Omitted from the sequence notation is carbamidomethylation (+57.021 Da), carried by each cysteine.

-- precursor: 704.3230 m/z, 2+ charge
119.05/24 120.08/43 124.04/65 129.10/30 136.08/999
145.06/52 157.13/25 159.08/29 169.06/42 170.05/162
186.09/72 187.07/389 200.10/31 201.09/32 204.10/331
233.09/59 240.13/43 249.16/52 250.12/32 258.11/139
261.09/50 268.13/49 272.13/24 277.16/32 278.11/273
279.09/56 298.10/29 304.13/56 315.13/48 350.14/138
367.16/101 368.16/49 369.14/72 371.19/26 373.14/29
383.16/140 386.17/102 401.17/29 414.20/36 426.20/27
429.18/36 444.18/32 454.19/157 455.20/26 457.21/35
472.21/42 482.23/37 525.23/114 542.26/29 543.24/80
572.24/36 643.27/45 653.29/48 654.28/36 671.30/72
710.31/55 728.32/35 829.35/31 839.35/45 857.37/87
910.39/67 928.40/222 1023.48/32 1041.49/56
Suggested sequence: EGVDAAQGEAIYNA
Match probability: 0.99
Close rivals: none
Modifications: none
Chemical formula: C59H90N16O24
Precursor error: +0.0 ppm
Share of listed intensity explained: 77%
Cleavages seen: 10 of 13
Species: Gibberella zeae
Neutral mass: 1406.631 Da
What each peak is:
204.10,y2
367.16,y3
187.07,b2
401.17,b4
472.21,b5
543.24,b6
671.30,b7
728.32,b8
857.37,b9
928.40,b10
1041.49,b11
186.09,y2-H2O
350.14,y3-NH3
169.06,b2-H2O
268.13,b3-H2O
383.16,b4-H2O
454.19,b5-H2O
525.23,b6-H2O
653.29,b7-H2O
654.28,b7-NH3
710.31,b8-H2O
910.39,b10-H2O
1023.48,b11-H2O
159.08,a2
200.10,internal-AQ
201.09,internal-EA
249.16,internal-IY-CO
250.12,internal-YN-CO
258.11,internal-DAA
272.13,internal-GVD
277.16,internal-IY
278.11,internal-YN
315.13,internal-QGE
371.19,internal-GEAI
386.17,internal-DAAQ
136.08,immonium Y

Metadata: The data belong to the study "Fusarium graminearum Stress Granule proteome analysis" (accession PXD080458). The sample was prepared from Fusarium graminearum. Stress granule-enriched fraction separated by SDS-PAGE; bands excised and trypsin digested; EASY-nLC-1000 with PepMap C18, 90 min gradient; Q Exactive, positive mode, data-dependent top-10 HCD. Sample conditions: extract: stress granule-enriched fraction. The protease used was trypsin. These spectra were measured on Q Exactive.